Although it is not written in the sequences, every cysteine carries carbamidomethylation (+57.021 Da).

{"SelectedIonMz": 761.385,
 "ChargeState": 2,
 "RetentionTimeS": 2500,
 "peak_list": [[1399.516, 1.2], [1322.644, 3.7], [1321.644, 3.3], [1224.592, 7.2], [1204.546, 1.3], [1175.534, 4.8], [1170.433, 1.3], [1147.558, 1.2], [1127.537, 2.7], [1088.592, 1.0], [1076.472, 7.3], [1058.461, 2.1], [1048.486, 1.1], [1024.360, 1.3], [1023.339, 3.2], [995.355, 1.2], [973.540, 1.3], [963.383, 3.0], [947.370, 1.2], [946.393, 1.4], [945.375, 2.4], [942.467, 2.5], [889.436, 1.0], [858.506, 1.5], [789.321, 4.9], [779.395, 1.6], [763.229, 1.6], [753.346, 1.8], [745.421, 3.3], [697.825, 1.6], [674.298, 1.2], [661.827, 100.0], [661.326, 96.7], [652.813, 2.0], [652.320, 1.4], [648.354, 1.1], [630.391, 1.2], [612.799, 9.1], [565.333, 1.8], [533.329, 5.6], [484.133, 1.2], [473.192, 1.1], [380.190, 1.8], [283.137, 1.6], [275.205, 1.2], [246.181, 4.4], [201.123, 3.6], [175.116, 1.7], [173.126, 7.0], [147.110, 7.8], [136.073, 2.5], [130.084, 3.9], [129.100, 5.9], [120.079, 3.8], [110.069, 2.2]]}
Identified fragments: 147.110 y1 +K | 246.181 y2 +V | 533.329 y5 +SSL | 648.354 y6 +D | 779.395 y7 +M | 942.467 y8 +Y | 1127.537 y10 +GQ | 1224.592 y11 +P | 612.799 y11 2+ | 1321.644 y12 +P | 661.326 y12 2+ | 201.123 b2 +SI | 1076.472 b10 | 130.084 y1-NH3 | 652.320 y12-H2O 2+ | 652.813 y12-NH3 2+ | 1058.461 b10-H2O | 173.126 a2 | 380.190 internal PPGQ | 674.298 internal PPGQYM | 136.073 imm Y | 661.827 y12 2+ isotope | 1322.644 y12 isotope
Proposed sequence: SIPPGQYMDSSLVK, 99%
Modified residues: none | Elemental formula: C67H108N16O22S | Calculated mass: 1520.7545 Da | Explained intensity: 81% | Source protein: Cyclin-dependent kinase 1 (CDK1, P06493) | Taxon: Homo sapiens | Neutral mass: 1520.755 Da | Order not shown by the fragments: S1-I2, G5-Q6, S11-L12

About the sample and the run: Sample from Homo sapiens. Fragmented using HCD.